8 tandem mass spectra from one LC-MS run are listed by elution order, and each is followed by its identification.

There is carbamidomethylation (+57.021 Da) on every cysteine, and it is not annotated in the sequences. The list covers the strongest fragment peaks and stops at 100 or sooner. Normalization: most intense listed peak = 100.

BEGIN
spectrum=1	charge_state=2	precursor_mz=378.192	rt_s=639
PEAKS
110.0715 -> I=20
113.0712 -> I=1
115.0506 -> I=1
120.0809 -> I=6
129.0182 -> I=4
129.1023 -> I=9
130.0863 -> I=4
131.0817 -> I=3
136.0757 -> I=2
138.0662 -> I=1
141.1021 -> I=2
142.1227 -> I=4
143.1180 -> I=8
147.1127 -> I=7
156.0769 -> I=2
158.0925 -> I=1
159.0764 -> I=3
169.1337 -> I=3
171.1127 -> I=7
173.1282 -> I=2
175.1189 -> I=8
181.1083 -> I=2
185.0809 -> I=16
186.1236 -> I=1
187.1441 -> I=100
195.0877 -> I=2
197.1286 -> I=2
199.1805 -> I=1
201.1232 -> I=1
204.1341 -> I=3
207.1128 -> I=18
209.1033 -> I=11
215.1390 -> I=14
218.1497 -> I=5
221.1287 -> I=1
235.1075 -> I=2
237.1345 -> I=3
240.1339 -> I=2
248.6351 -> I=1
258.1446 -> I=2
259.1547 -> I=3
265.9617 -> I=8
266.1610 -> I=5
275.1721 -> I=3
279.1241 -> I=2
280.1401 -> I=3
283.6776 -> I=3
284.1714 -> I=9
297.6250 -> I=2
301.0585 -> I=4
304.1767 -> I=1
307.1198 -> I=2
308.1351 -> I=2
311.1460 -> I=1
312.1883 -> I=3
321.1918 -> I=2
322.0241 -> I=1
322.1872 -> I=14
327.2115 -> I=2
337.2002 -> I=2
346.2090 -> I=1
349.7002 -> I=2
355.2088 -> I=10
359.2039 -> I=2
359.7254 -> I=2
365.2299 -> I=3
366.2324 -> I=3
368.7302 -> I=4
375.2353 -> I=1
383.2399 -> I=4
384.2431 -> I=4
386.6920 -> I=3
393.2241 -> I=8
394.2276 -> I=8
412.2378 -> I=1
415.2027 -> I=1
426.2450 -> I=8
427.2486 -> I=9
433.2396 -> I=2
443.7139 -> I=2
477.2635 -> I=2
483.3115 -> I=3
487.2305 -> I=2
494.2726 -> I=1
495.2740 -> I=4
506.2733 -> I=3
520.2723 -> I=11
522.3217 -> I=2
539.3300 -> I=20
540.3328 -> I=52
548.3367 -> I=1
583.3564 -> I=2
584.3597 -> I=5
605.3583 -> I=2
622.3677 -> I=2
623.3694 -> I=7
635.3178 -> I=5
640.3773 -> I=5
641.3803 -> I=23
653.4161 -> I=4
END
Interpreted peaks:
207.11 → a2
520.27 → y6
129.10 → y1-H2O
147.11 → y1
120.08 → Imm-F
130.09 → y1-NH3
204.13 → y2
275.17 → y3
235.11 → b2
433.24 → y5
258.14 → y3-NH3
346.21 → y4
186.12 → y2-H2O
Peptide: SFSSAAGK with an M+1 precursor
ID confidence: fairly confident

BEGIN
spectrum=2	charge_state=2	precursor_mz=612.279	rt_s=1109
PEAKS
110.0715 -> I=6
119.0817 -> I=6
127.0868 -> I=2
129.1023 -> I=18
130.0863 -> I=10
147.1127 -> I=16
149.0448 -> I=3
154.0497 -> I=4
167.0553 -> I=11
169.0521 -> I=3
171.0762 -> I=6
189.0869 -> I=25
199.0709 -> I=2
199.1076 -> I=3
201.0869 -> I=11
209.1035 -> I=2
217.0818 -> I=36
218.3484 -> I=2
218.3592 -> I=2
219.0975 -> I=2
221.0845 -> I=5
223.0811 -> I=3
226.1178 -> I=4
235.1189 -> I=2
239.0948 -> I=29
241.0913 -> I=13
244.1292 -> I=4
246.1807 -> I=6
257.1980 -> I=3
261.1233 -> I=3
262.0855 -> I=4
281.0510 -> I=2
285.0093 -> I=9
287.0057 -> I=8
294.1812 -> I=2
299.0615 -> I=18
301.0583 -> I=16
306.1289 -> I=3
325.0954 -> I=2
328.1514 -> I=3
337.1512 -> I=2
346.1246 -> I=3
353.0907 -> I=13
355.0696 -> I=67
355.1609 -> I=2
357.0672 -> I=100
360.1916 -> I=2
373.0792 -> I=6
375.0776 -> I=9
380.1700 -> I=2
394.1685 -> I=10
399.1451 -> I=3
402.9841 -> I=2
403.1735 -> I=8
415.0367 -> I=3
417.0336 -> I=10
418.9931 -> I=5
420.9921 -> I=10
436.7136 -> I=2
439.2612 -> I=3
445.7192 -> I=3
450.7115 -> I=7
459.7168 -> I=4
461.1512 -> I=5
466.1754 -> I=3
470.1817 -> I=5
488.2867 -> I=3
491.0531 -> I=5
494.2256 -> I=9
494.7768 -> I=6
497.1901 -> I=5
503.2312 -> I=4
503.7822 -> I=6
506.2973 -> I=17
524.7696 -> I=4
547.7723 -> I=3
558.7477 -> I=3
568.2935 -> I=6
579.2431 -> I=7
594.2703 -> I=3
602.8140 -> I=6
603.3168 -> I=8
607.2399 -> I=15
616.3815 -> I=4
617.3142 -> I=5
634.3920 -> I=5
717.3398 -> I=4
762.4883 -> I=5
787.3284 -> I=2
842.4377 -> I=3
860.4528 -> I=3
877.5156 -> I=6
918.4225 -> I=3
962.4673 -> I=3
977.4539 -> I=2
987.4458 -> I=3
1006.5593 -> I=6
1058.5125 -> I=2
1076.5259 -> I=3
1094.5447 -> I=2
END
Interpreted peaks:
607.24 → b5
201.09 → y2-H2O
394.17 → b7-H2O^2
494.23 → b9-H2O^2
403.17 → b7^2
450.71 → b8-H2O^2
579.24 → a5
110.07 → Imm-H
470.18 → b4
617.31 → y6
459.72 → b8^2
262.09 → b2
503.23 → b9^2
558.75 → b10-H2O^2
306.13 → y3
962.47 → y9
399.15 → b3
987.45 → b9-H2O
918.42 → b8
787.33 → b7-H2O
219.10 → y2
Peptide: TCHAHPTLSEA
ID confidence: fairly confident

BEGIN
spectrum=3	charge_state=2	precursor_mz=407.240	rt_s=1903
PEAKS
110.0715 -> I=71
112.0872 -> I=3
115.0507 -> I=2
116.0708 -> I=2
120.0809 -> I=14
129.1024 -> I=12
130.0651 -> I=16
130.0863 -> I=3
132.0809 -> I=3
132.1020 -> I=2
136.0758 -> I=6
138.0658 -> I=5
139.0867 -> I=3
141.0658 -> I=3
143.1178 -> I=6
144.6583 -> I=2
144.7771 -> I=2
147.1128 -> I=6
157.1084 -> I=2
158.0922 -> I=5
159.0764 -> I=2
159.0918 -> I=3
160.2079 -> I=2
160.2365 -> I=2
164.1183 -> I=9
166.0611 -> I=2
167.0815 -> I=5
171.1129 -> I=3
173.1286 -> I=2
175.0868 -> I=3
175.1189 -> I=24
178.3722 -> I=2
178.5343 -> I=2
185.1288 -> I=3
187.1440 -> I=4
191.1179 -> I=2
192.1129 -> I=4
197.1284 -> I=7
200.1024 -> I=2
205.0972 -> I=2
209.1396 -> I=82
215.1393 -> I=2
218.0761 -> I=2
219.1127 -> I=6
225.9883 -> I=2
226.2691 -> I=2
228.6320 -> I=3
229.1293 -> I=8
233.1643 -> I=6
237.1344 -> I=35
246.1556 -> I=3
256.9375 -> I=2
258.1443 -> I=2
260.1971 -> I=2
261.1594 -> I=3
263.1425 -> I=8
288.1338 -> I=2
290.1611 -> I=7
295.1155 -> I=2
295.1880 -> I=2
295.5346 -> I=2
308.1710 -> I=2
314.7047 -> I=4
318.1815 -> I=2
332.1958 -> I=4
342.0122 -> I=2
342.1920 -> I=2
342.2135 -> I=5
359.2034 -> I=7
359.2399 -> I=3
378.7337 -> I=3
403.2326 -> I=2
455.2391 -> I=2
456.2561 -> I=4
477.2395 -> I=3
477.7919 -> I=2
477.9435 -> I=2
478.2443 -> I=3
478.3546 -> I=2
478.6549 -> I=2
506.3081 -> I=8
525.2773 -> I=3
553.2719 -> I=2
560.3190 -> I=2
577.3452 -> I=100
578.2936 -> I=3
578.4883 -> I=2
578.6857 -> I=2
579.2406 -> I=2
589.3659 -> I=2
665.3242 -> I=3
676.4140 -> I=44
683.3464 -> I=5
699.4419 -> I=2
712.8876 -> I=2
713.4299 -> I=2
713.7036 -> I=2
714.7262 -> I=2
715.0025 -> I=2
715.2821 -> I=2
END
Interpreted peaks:
577.35 → y5
209.14 → a2
110.07 → Imm-H
676.41 → y6
237.13 → b2
175.12 → y1
120.08 → Imm-F
506.31 → y4
229.13 → y2-NH3
290.16 → b3-H2O
233.16 → int. FL-CO
143.12 → int. VA-CO
219.11 → int. AF
158.09 → y1-NH3
342.21 → y3-NH3
332.20 → int. AFL
261.16 → int. FL
246.16 → y2
171.11 → int. VA
359.24 → y3
112.09 → Imm-R-NH3
185.13 → int. LA
318.18 → int. VAF
455.24 → b4
403.23 → int. AFLA
560.32 → y5-NH3
157.11 → y1-H2O
191.12 → int. AF-CO
308.17 → b3
Peptide: HVAFLAR
ID confidence: confident

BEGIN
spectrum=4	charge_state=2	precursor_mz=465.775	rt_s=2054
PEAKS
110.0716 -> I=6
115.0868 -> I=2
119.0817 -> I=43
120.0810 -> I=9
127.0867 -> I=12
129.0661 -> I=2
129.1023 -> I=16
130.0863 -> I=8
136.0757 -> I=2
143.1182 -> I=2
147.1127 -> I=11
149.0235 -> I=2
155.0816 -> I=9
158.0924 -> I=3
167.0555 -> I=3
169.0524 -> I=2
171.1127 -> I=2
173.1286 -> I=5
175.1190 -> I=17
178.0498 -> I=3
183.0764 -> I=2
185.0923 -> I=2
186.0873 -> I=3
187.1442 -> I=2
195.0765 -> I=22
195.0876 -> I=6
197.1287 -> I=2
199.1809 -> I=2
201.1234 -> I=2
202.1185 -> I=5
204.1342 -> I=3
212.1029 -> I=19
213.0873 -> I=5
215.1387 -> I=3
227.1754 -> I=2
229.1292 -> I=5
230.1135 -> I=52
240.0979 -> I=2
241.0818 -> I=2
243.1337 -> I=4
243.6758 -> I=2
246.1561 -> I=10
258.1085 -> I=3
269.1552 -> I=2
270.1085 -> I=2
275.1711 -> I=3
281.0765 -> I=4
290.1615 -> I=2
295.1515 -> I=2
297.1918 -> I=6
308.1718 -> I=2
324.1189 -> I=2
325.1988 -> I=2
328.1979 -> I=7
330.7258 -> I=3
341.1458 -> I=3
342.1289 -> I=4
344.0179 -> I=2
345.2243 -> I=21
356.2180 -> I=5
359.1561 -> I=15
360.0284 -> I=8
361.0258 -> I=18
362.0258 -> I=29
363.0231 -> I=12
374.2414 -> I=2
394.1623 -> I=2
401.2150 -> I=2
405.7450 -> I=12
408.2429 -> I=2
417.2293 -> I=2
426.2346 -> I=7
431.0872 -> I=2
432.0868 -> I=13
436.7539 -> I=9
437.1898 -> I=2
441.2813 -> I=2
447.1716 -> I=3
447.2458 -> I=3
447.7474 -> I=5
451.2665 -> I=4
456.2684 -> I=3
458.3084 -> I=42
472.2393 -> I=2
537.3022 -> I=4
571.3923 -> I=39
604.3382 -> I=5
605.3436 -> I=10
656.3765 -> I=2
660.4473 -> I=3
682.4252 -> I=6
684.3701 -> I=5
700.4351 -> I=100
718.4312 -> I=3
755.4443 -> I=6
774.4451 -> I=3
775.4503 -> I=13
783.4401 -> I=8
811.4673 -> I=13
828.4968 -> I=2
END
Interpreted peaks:
700.44 → y6
230.11 → b2
458.31 → y4
571.39 → y5
345.22 → y3
212.10 → b2-H2O
175.12 → y1
359.16 → b3
811.47 → y7-NH3
405.75 → y7-H2O^2
246.16 → y2
328.20 → y3-NH3
682.43 → y6-H2O
229.13 → y2-NH3
213.09 → b2-NH3
356.22 → int. EII
202.12 → a2
342.13 → b3-NH3
243.13 → int. EI
341.15 → b3-H2O
456.27 → parent-H2O^2
215.14 → int. EI-CO
158.09 → y1-NH3
258.11 → int. QE
143.12 → int. VA-CO
828.50 → y7
227.18 → int. II
171.11 → int. VA
472.24 → b4
441.28 → y4-NH3
199.18 → int. II-CO
240.10 → int. QE-H2O
Peptide: TQEIIVAR with an M+1 precursor
ID confidence: confident

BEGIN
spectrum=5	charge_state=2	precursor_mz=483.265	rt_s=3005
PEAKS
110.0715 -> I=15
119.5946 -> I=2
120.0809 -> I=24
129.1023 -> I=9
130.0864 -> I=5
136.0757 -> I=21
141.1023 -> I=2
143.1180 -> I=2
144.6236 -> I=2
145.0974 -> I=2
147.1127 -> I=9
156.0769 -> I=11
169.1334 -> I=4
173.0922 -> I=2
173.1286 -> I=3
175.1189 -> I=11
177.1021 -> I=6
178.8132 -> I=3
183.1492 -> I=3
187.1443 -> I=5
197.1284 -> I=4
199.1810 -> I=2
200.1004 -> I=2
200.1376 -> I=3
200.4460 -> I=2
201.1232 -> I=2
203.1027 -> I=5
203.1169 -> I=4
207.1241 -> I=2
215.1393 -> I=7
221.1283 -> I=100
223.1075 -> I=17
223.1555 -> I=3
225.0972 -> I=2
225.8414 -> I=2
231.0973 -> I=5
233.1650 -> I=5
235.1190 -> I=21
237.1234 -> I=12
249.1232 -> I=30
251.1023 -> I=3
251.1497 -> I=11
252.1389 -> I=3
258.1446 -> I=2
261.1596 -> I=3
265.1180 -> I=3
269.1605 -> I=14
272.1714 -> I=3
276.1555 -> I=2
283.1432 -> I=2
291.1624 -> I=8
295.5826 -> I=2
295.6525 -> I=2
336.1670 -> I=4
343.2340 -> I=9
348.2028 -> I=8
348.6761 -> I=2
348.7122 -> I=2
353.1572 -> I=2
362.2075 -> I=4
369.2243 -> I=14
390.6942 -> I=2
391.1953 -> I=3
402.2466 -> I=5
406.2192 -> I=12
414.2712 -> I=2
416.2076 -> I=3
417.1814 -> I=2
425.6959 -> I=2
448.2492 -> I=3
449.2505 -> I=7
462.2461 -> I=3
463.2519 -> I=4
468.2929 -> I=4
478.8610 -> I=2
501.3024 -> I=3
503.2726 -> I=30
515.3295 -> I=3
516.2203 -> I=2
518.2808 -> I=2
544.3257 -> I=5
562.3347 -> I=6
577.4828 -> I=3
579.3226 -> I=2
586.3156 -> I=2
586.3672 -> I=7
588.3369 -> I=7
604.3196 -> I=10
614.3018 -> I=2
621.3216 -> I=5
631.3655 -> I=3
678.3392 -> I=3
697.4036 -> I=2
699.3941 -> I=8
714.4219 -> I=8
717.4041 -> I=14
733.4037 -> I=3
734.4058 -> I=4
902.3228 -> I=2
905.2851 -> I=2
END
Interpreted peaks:
221.13 → a2
249.12 → b2
503.27 → y4
120.08 → Imm-F
235.12 → int. PH
110.07 → Imm-H
269.16 → y2
717.40 → y6
406.22 → y3
251.15 → y2-H2O
156.08 → y1
604.32 → y5
348.20 → int. PHL
699.39 → y6-H2O
449.25 → int. LTPH
215.14 → int. LT
187.14 → int. LT-CO
233.17 → int. FL-CO
362.21 → b3
336.17 → int. TPH
463.25 → b4
197.13 → int. LT-H2O
261.16 → int. FL
252.14 → y4^2
207.12 → int. PH-CO
Peptide: TFLTPHLH
ID confidence: confident

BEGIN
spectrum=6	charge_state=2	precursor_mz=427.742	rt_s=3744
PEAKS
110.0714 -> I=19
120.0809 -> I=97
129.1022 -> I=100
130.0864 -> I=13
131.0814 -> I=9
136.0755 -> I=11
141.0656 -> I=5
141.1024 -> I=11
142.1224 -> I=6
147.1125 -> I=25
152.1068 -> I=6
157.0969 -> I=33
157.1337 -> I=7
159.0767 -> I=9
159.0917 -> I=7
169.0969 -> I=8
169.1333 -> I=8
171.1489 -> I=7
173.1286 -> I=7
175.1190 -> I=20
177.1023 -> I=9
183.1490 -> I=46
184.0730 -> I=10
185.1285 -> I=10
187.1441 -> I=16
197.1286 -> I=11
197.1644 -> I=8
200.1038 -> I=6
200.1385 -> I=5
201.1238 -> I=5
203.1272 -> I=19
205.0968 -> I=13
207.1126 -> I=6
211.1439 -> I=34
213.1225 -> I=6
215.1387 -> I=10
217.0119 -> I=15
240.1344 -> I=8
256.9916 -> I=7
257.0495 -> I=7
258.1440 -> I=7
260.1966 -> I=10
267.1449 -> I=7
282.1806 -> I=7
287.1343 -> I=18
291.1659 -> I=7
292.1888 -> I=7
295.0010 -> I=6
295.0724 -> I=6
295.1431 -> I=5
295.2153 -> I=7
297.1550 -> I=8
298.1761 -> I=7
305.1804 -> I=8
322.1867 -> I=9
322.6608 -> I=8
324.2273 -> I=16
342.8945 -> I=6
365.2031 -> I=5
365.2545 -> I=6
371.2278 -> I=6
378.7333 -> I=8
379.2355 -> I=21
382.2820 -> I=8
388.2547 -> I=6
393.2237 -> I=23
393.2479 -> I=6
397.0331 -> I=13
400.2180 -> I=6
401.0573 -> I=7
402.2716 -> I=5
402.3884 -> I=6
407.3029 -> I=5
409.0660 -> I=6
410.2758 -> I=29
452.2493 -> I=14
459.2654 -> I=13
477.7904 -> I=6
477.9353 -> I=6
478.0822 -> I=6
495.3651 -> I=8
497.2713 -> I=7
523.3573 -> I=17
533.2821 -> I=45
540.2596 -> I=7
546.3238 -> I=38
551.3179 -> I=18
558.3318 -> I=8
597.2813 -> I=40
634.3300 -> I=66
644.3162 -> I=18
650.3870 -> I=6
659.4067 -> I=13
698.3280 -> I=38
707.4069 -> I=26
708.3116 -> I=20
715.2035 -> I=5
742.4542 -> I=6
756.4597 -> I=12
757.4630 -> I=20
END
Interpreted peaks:
129.10 → y1-H2O
120.08 → Imm-F
707.41 → y7
147.11 → y1
551.32 → y5
452.25 → y4
130.09 → y1-NH3
205.10 → b2
177.10 → a2
305.18 → y3
650.39 → y6
201.12 → y2-NH3
200.14 → y2-H2O
Peptide: FGVVFSAK
ID confidence: fairly confident

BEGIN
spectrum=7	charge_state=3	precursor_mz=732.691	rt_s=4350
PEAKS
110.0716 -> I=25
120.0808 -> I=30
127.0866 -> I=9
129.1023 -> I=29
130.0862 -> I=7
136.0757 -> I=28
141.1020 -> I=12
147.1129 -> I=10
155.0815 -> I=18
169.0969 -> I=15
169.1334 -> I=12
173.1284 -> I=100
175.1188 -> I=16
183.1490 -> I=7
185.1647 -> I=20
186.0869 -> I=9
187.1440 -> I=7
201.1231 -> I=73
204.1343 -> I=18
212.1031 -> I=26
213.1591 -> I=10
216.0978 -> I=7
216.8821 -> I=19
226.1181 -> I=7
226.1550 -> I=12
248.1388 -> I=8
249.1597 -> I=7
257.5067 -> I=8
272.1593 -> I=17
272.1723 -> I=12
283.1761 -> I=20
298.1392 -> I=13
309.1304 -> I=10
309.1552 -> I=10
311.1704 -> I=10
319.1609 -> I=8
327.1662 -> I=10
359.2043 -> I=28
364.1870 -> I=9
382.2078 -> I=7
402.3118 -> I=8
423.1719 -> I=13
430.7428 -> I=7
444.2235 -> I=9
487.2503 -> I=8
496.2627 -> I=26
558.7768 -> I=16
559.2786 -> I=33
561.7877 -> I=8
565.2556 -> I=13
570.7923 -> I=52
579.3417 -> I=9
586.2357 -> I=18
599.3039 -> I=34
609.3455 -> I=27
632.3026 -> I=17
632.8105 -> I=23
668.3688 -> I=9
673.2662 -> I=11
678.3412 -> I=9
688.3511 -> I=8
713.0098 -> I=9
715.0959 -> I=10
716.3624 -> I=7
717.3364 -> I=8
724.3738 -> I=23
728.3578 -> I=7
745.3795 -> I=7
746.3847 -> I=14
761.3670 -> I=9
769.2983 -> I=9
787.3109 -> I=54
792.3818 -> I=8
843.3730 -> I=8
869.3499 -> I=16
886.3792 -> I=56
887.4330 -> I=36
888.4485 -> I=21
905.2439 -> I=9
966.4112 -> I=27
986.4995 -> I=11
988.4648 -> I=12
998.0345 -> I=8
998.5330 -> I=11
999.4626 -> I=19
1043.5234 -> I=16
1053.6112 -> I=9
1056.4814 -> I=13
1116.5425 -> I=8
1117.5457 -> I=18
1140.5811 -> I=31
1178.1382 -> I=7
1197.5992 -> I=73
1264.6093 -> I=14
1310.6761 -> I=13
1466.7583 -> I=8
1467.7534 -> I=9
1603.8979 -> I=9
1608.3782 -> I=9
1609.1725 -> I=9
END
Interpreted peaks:
1197.60 → y11
886.38 → b7
787.31 → b6
570.79 → y10^2
887.43 → y7
599.30 → y11^2
1140.58 → y10
359.20 → y3
136.08 → Imm-Y
609.35 → y5
212.10 → int. GPG
496.26 → y4
110.07 → Imm-H
724.37 → y6
185.16 → int. VI-CO
999.46 → b8
155.08 → int. GP
586.24 → b4
175.12 → y1
1043.52 → y9
869.35 → b7-NH3
1056.48 → b9
1310.68 → y12
423.17 → b3
272.17 → y2
986.50 → y8
673.27 → b5
213.16 → int. VI
309.13 → b2
311.17 → int. GPGV
127.09 → int. GP-CO
769.30 → b6-H2O
444.22 → y7^2
561.79 → y10-H2O^2
Peptide: [Carbamyl]-QHNYSNVIGPGVYDIHSPR
ID confidence: fairly confident

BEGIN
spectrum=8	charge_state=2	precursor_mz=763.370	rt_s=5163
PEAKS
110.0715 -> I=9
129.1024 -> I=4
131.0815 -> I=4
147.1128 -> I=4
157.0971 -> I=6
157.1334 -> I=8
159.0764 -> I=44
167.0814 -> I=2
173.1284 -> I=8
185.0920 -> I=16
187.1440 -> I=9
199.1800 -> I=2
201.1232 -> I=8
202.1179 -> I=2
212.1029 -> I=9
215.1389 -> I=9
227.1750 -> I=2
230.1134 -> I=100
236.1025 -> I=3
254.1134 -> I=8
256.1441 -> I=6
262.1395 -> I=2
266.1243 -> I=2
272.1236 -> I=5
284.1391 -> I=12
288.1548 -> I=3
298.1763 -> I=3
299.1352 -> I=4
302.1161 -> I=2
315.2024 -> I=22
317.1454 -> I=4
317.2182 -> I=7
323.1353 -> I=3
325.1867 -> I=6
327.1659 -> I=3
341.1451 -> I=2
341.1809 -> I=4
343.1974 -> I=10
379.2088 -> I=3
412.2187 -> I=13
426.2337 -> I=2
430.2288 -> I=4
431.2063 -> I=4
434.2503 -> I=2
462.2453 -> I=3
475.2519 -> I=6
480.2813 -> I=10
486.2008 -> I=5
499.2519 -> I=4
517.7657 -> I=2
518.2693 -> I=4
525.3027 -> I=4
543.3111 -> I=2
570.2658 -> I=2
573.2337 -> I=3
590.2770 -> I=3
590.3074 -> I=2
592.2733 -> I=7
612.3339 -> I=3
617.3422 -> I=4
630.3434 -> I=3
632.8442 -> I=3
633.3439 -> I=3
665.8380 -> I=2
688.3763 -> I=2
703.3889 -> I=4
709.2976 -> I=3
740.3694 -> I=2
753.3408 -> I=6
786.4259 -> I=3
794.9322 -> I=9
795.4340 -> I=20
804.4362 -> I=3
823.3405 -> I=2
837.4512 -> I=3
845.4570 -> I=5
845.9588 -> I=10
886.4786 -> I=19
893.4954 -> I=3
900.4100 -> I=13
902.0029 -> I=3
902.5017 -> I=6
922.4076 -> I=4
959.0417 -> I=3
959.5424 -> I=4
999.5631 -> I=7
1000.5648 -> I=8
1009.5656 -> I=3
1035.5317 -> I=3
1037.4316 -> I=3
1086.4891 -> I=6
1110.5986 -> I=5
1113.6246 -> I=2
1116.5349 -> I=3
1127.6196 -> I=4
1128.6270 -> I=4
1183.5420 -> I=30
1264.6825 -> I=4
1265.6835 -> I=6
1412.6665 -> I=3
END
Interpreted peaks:
230.11 → b3
159.08 → b2
1183.54 → y9
315.20 → a4
900.41 → y7
343.20 → b4
212.10 → b3-H2O
592.27 → y9^2
475.25 → y4
753.34 → y6
1086.49 → y8
325.19 → b4-H2O
131.08 → a2
431.21 → int. PWF
147.11 → y1
129.10 → y1-H2O
709.30 → int. PWFYN[Deamidated]
590.28 → y5
202.12 → a3
823.34 → int. PWFYN[Deamidated]N
262.14 → y2
Peptide: TGAIPWFYN[Deamidated]NVDK
ID confidence: fairly confident

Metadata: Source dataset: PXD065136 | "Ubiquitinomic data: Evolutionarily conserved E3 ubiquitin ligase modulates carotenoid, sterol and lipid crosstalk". organism=Phaffia rhodozyma. Recorded for this sample: strain: CBS 6938; genotype: wild type; material: cells; time: 12 h culture; extract: K-ε-GG ubiquitin remnant peptide enrichment. The proteins had been digested by trypsin. Tandem mass spectra were obtained on Q Exactive HF-X by means of HCD fragmentation.